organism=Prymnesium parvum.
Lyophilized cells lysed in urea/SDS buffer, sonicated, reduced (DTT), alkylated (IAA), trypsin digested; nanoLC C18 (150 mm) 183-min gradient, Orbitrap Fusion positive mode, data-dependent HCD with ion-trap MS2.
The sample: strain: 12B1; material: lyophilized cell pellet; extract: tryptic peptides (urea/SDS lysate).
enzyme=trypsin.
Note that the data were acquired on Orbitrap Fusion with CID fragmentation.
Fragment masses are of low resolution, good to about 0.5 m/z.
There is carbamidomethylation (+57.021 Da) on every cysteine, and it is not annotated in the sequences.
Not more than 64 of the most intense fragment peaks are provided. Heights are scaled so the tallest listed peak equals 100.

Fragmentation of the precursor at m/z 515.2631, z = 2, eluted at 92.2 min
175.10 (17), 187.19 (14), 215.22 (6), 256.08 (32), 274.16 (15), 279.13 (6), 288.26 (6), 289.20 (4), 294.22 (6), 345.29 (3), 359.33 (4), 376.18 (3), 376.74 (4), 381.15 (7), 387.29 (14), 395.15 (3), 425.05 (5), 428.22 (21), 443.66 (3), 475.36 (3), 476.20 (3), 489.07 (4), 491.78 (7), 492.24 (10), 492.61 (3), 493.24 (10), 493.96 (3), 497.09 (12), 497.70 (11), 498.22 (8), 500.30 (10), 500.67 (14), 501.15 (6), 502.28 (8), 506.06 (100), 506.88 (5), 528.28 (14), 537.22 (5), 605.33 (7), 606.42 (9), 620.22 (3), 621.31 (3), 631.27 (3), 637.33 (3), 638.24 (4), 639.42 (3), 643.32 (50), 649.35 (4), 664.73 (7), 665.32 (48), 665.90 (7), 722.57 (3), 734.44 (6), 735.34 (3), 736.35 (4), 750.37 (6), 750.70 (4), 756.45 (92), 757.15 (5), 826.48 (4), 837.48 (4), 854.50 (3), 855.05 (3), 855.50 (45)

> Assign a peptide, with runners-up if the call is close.
* SSVLDFSFK (99%)

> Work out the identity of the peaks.
- y(2), 294.22
- y(3), 381.15
- y(4), 528.28
- y(5), 643.32
- y(6), 756.45
- y(7), 855.50
- y(7)^2+, 428.22
- b(2), 175.10
- b(3), 274.16
- b(4), 387.29
- b(5), 502.28
- b(6), 649.35
- b(7), 736.35
- y(7)-18, 837.48
- b(3)-18, 256.08
- b(6)-18, 631.27
- p-18^2+, 506.06

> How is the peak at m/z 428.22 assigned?
The peak at m/z 428.22 is the ion y(7)^2+, which here means the last 7 residues (VLDFSFK), charge 2+.

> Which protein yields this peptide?
Importin N-terminal domain-containing protein (AB1Y20_004729, A0AB34IZ60), residues 223 to 231.